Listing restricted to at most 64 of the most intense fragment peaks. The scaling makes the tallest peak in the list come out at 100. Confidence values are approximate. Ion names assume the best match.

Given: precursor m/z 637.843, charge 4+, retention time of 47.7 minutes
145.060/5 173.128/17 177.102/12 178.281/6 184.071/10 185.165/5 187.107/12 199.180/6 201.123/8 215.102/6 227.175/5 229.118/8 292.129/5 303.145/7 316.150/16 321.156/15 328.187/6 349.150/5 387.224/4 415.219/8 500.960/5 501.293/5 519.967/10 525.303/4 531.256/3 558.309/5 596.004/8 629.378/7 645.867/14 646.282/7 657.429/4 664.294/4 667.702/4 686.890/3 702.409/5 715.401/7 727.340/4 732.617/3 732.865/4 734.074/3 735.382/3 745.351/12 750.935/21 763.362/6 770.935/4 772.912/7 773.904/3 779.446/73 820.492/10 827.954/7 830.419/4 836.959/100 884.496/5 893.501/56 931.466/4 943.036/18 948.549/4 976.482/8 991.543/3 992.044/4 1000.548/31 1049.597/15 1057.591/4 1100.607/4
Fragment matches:
645.867 y10 2+
702.409 y11 2+ +I
750.935 y12 2+ +P
500.960 y12 3+
779.446 y13 2+ +G
519.967 y13 3+
836.959 y14 2+ +D
558.309 y14 3+
893.501 y15 2+ +I
596.004 y15 3+
943.036 y16 2+ +V
1000.548 y17 2+ +D
1100.607 y19 2+ +SL
734.074 y19 3+
145.060 b2 +GS
349.150 b4 +GF
664.294 b7 +SLD
763.362 b8 +V
770.935 y13-NH3 2+
827.954 y14-H2O 2+
884.496 y15-H2O 2+
991.543 y17-H2O 2+
992.044 y17-NH3 2+
184.071 b3-H2O
531.256 b6-H2O
646.282 b7-H2O
745.351 b8-H2O
321.156 a4
173.128 SL-CO internal
187.107 DV-CO internal
201.123 SL internal
215.102 DV internal
229.118 LD internal
292.129 SGF internal
316.150 SLD internal
328.187 LDV internal
415.219 SLDV internal
501.293 y12 3+ isotope
Sequences that fit: {"GSGFSLDVIDGPISQRENLRLFK": 0.90}
Mods: none; Matched intensity: 79%; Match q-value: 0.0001; Precursor neutral mass: 2547.343 Da
Likely also present: LLTQYILNLGK (2+, m/z 638.39): b2 227.175, y6 657.429, y7 820.492, y8 948.549, y9 1049.597

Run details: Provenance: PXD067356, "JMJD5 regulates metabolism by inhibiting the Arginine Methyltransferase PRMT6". Organisms in this study: Homo sapiens and Mus musculus. Sample details: genotype: JMJD5 wild type. Proteins were proteolysed with trypsin. Setup: Orbitrap Fusion Lumos, HCD.